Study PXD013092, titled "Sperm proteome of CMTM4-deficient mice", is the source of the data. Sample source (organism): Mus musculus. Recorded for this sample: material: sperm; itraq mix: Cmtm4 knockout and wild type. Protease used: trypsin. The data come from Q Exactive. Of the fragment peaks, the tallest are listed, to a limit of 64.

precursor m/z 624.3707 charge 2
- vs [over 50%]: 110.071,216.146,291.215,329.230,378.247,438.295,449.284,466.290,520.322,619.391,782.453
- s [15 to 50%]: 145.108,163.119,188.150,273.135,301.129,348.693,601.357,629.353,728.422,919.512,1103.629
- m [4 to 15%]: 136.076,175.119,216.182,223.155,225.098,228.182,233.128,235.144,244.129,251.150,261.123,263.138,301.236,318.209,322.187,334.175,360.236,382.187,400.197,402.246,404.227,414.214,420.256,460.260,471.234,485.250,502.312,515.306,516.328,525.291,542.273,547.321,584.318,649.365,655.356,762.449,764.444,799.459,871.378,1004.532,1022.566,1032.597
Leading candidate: (+144.10)-ALHYVAASK(+144.10) (almost certain, 99%)
Calculated mass: 1246.7277 Da | Error: -0.7 ppm | Protein: L-amino-acid oxidase (Il4i1, O09046) | Position in protein: 343-351 | Stretches of unproven order: none
Identified fragments: 291.215 y1 | 378.247 y2 | 449.284 y3 | 520.322 y4 | 619.391 y5 | 782.453 y6 | 919.512 y7 | 460.260 y7^2+ | 1032.597 y8 | 216.146 b1 | 329.230 b2 | 466.290 b3 | 629.353 b4 | 728.422 b5 | 799.459 b6 | 360.236 y2-H2O | 502.312 y4-H2O | 764.444 y6-H2O | 188.150 a1 | 301.236 a2 | 438.295 a3 | 601.357 a4 | 223.155 LH-CO internal | 235.144 YV-CO internal | 251.150 LH internal | 263.138 YV internal | 273.135 HY-CO internal | 301.129 HY internal | 334.175 YVA internal | 400.197 HYV internal | 414.214 LHY internal | 471.234 HYVA internal | 110.071 immonium H | 136.076 immonium Y | 145.108 whole tag